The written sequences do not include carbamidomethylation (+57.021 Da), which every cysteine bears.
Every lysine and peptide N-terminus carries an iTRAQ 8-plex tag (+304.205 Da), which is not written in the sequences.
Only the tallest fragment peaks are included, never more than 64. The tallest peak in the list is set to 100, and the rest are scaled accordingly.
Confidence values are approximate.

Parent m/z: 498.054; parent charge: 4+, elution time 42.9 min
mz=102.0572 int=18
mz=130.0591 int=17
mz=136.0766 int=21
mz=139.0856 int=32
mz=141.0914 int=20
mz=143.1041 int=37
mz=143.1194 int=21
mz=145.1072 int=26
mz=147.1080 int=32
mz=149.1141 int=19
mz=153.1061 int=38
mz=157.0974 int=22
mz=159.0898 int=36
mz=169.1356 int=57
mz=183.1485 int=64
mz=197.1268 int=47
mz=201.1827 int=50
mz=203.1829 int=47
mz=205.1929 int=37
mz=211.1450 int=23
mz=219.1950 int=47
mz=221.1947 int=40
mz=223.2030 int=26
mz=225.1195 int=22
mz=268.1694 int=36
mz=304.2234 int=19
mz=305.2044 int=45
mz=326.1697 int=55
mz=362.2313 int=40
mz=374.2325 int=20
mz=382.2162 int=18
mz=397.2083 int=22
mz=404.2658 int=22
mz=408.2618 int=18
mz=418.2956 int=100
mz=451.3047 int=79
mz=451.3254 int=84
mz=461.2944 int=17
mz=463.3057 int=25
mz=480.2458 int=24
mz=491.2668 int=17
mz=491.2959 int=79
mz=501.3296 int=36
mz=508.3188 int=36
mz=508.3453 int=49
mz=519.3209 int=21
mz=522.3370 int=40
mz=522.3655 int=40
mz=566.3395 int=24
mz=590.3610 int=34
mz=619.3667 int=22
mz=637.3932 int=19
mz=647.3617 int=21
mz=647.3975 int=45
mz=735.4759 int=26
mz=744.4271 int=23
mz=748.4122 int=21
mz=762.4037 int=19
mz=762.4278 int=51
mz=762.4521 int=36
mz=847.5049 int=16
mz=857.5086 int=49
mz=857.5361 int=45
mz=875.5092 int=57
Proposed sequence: WVGPLPVEATLAK
ID confidence: 0.99
Lower-ranked matches: n/a
Modified residues: only the fixed ones
Monoisotopic mass: 1988.1920 Da
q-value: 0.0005
Observed mass: 1988.187 Da
Order not shown by the fragments: G3-P4, P6-E8, A9-L11
Peak labels:
  159.0898 imm. W
  404.2658 y5^2
  451.3254 y1
  463.3057 a1
  491.2959 b1
  522.3655 y2
  590.3610 b2
  744.4271 b4
  857.5086 b5

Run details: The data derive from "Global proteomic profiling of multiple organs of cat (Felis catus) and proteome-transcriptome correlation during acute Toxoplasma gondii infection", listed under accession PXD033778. The sample originates from Felis catus. Conditions of this sample: time: 7 days post-infection. Digestion of the proteins employed trypsin. MS used: TripleTOF 5600.